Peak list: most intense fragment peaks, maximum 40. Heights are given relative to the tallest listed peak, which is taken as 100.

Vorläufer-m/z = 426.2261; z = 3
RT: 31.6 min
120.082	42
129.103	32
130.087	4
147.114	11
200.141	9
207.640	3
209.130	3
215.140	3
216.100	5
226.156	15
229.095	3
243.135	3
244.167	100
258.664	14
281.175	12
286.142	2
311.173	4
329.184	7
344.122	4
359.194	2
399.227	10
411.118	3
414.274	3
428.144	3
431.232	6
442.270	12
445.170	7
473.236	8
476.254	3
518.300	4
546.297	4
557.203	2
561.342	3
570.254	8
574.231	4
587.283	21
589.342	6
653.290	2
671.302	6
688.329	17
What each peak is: 120.082: imm F, 129.103: y1-18, 130.087: y1-17, 147.114: y1, 200.141: b2, 215.140: int. EL-28, 216.100: int. TN, 226.156: y2-18, 229.095: int. NN, 243.135: int. EL, 244.167: y2, 311.173: b3-18, 329.184: b3, 344.122: int. NND, 359.194: y3, 414.274: a4, 442.270: b4, 445.170: int. TNND, 473.236: y4, 476.254: int. LFTN, 518.300: int. KELF, 561.342: a5, 570.254: y5-17, 587.283: y5, 589.342: b5, 671.302: y6-17, 688.329: y6
What it could be:
* AKELFTNNDPK (prob. 0.99)
Elemental formula: C56H89N15O19; Theoretical neutral mass: 1275.6459 Da; Precursor mass error: +8.3 ppm; Explained intensity: 83%; Cleavages seen: 9 of 10; Protein: Breast cancer anti-estrogen resistance protein 3 (BCAR3, O75815)

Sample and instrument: Taxonomy: Homo sapiens. Protease used: trypsin. Precursors were fragmented using HCD.